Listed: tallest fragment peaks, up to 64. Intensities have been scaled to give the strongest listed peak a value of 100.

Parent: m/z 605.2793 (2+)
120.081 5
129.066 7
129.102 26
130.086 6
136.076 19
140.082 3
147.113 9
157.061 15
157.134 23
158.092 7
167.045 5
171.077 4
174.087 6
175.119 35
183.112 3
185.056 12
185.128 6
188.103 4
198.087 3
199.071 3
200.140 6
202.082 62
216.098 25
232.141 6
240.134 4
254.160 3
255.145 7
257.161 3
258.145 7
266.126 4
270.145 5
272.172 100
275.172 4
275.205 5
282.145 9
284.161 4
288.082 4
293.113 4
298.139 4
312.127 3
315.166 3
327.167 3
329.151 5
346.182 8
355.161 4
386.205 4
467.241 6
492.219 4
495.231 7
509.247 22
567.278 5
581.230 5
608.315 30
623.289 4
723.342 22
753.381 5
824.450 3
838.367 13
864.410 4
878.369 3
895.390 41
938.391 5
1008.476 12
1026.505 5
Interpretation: SNLGDDVYNGR 99%
Elemental formula: C49H76N16O20
Calculated mass: 1208.5422 Da
Intensity explained: 46%
Bonds covered: 9 of 10
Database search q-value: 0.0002
From protein: Oxidoreductase, short chain dehydrogenase/reductase family (TDE_0685, Q73PW1)
Location: 187-197
Protein's organism: Treponema denticola
Precursor neutral mass: 1208.544 Da
Order not shown by the fragments: S1-N2
Fragment assignments: y1+ = 175.12, y2+ = 232.14, y3+ = 346.18, y4+ = 509.25, y5+ = 608.32, y6+ = 723.34, y7+ = 838.37, y8+ = 895.39, y9+ = 1008.48, b2+ = 202.08, b3+ = 315.17, y1-NH3+ = 158.09, y4-NH3+ = 492.22, y8-NH3+ = 878.37, b2-NH3+ = 185.06, b3-NH3+ = 298.14, b4-NH3+ = 355.16, a2+ = 174.09, int(GDD) = 288.08, imm. Y = 136.08

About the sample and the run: The sample was obtained from Treponema denticola ATCC 35405. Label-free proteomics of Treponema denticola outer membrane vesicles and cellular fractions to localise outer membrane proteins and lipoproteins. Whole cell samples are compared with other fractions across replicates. The proteins underwent trypsin digestion. Acquisition was done on Q Exactive.